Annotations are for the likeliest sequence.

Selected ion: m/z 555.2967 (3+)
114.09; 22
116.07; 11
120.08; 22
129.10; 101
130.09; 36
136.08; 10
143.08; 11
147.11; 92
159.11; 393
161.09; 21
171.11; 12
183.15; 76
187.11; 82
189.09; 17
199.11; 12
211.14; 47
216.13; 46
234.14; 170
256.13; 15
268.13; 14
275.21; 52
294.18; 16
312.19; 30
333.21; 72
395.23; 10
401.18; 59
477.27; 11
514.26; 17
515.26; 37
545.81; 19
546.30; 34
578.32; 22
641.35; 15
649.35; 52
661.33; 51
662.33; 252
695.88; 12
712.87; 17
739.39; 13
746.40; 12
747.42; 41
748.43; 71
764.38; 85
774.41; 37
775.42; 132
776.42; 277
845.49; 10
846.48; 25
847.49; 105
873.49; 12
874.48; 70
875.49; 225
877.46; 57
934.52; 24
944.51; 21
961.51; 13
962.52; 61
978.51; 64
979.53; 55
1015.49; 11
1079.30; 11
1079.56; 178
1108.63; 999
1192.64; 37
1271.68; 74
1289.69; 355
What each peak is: 129.10 y1-H2O | 130.09 y1-NH3 | 147.11 y1 | 159.11 a2 | 187.11 b2 | 256.13 b3-H2O | 275.21 y2 | 294.18 internal-TPL-H2O | 312.19 internal-TPL | 477.27 y4 | 578.32 y5 | 641.35 internal-PLTTLD | 649.35 y6 | 695.88 y13(2+) | 739.39 y14(2+) | 764.38 y7 | 877.46 y8 | 978.51 y9 | 1079.56 y10 | 1192.64 y11 | 1271.68 y12-H2O | 1289.69 y12
Proposed peptide: SVSTPLTTLDATSDKK
Confidence in the match: 99%
Mods: none; Calculated monoisotopic mass: 1662.8676 Da; Share of listed intensity explained: 35%; Bonds covered: 13 of 15; Measured neutral mass: 1662.868 Da

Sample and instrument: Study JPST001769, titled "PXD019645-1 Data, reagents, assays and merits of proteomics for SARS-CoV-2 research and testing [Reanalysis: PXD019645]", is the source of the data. The protein sample was treated with trypsin for digestion. The peptides were measured on Orbitrap Fusion Lumos.